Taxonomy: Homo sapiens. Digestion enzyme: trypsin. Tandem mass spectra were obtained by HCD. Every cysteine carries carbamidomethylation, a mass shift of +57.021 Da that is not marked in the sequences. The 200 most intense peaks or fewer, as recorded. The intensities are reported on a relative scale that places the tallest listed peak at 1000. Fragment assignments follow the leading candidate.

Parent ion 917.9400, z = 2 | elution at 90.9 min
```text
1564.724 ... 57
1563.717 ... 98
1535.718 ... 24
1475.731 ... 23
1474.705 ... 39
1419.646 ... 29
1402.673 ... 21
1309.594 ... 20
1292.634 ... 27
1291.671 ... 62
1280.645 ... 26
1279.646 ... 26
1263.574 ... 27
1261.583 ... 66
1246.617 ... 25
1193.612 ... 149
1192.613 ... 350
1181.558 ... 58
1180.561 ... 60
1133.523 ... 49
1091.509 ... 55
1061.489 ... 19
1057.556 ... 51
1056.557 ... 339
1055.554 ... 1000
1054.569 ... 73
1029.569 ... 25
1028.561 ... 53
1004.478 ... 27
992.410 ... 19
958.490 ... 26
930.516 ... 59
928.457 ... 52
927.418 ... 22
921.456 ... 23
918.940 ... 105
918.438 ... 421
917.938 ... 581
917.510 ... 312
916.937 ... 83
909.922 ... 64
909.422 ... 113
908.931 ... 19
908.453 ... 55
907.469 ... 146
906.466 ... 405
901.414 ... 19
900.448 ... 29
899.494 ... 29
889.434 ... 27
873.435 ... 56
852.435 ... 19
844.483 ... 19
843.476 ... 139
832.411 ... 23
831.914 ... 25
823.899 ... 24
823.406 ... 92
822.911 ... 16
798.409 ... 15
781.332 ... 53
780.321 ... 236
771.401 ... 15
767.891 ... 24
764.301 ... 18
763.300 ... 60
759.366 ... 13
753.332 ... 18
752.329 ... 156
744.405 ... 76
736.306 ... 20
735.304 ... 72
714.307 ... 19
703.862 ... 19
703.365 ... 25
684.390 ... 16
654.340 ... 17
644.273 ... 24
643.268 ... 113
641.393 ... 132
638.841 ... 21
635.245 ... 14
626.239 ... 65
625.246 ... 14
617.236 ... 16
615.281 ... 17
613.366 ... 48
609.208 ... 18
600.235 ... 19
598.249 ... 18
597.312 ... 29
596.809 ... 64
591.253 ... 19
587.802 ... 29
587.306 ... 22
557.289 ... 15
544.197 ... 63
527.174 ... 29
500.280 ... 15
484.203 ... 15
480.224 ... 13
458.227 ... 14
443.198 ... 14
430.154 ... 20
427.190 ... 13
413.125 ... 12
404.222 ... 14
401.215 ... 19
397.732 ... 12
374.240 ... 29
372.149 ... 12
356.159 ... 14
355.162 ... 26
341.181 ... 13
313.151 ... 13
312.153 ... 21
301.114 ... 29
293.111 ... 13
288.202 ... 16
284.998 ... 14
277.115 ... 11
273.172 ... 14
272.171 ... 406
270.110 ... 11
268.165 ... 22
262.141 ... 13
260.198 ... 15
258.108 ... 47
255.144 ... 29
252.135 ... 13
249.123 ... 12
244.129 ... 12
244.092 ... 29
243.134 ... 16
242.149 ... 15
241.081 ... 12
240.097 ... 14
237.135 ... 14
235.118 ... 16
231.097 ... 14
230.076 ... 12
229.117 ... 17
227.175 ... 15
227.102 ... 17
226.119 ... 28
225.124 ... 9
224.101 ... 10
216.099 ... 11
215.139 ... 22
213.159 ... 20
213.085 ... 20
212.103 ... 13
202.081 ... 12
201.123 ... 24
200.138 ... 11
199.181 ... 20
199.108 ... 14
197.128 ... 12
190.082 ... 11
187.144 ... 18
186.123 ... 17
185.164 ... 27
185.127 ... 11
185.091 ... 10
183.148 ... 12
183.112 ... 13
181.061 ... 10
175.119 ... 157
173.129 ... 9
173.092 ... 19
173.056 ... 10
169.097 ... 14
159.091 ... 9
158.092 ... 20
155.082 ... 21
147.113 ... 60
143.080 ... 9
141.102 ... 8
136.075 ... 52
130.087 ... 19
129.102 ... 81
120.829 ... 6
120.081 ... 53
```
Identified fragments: 158.092 = y(1)-NH3; 173.056 = b(2); 175.119 = y(1); 185.091 = internal PD-CO; 185.164 = internal LV-CO; 199.108 = internal Q[Deamidated]P-CO; 201.123 = internal VQ[Deamidated]-CO; 213.085 = internal PD; 213.159 = internal LV; 216.099 = internal DQ-CO; 227.102 = internal Q[Deamidated]P; 229.117 = internal VQ[Deamidated]; 235.118 = internal HP; 237.135 = internal VH; 240.097 = internal QE-H2O; 244.092 = internal DQ; 255.144 = y(2)-NH3; 258.108 = internal QE; 272.171 = y(2); 273.172 = y(2) isotope; 301.114 = b(3); 312.153 = internal PDV; 372.149 = internal QEN; 401.215 = y(3); 413.125 = b(4)-NH3; 430.154 = b(4); 443.198 = internal PDVM; 500.280 = y(4); 527.174 = b(5)-NH3; 544.197 = b(5); 587.802 = y(10)-H2O²⁺; 596.809 = y(10)²⁺; 597.312 = y(10)²⁺ isotope; 613.366 = y(5); 626.239 = b(6)-NH3; 643.268 = b(6); 644.273 = b(6) isotope; 703.365 = y(12)²⁺; 703.862 = y(12)²⁺ isotope; 744.405 = y(6); 752.329 = a(7); 753.332 = a(7) isotope; 759.366 = y(13)-NH3²⁺; 763.300 = b(7)-NH3; 764.301 = b(7)-NH3 isotope; 767.891 = y(13)²⁺; 780.321 = b(7); 822.911 = y(14)-H2O²⁺; 823.406 = y(14)-NH3²⁺; 831.914 = y(14)²⁺; 832.411 = y(14)²⁺ isotope; 843.476 = y(7); 844.483 = y(7) isotope; 889.434 = y(15)²⁺; 908.931 = prec-H2O²⁺; 909.422 = prec-NH3²⁺; 909.922 = prec-NH3²⁺ isotope; 917.938 = prec²⁺; 918.438 = prec²⁺ isotope; 918.940 = prec²⁺ 2nd isotope; 992.410 = b(9); 1055.554 = y(9); 1056.557 = y(9) isotope; 1057.556 = y(9) 2nd isotope; 1192.613 = y(10); 1193.612 = y(10) isotope; 1291.671 = y(11); 1535.718 = a(14); 1563.717 = b(14); 1564.724 = b(14) isotope
Putative IDs:
1. GDQENVHPDVMLVQ[Deamidated]PR, 99%
Modifications: deamidation on Q14 | Elemental formula: C77H123N23O27S | Theoretical neutral mass: 1833.8679 Da | Intensity explained: 62% | From protein: Importin subunit beta-1 (KPNB1, Q14974) | Residues the ladder does not order: P8-D9